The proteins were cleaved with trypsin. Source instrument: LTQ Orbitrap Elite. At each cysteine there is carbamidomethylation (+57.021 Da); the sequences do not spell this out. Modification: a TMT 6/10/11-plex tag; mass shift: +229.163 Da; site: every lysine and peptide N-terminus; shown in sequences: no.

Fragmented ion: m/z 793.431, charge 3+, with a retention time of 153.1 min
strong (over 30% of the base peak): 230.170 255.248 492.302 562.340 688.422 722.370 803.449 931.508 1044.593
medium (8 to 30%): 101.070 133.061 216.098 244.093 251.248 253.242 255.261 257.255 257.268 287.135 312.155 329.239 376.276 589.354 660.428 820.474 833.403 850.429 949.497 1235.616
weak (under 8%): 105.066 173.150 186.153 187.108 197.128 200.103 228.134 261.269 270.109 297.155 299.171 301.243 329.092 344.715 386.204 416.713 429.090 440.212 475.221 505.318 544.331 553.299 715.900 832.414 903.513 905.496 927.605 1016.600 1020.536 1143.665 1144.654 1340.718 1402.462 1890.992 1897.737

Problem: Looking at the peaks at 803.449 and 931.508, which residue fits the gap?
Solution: A gap of 128.059 fits glutamine (Q), residue mass 128.059.

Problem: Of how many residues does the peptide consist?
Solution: Length: 17 residues.

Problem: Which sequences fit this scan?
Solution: VYPVDQLVSQAVQCGEK [0.99]

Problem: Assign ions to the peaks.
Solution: 101.070 -> Imm-Q | 187.108 -> internal VS | 197.128 -> internal PV | 200.103 -> internal QA | 216.098 -> internal SQ | 228.134 -> internal VQ | 230.170 -> whole tag | 244.093 -> internal DQ | 287.135 -> internal SQA | 299.171 -> internal QAV | 301.243 -> a1 | 312.155 -> internal PVD | 329.239 -> b1 | 376.276 -> y1 | 386.204 -> internal VSQA | 416.713 -> y5-H2O^2 | 440.212 -> internal PVDQ | 475.221 -> internal YPVD | 492.302 -> b2 | 505.318 -> y2 | 544.331 -> y3-H2O | 553.299 -> internal PVDQL | 562.340 -> y3 | 589.354 -> b3 | 660.428 -> a4 | 688.422 -> b4 | 722.370 -> y4 | 803.449 -> b5 | 832.414 -> y5-H2O | 833.403 -> y5-NH3 | 850.429 -> y5 | 903.513 -> a6 | 931.508 -> b6 | 949.497 -> y6 | 1016.600 -> a7 | 1020.536 -> y7 | 1044.593 -> b7 | 1143.665 -> b8 | 1235.616 -> y9

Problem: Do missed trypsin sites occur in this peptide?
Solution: The peptide contains none.

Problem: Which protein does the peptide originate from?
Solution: Enoyl-CoA hydratase, mitochondrial (A0A3Q2FGB0), residues 213 to 229.

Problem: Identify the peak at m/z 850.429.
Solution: The peak at m/z 850.429 is y5: the last 5 residues (QCGEK), charge 1+.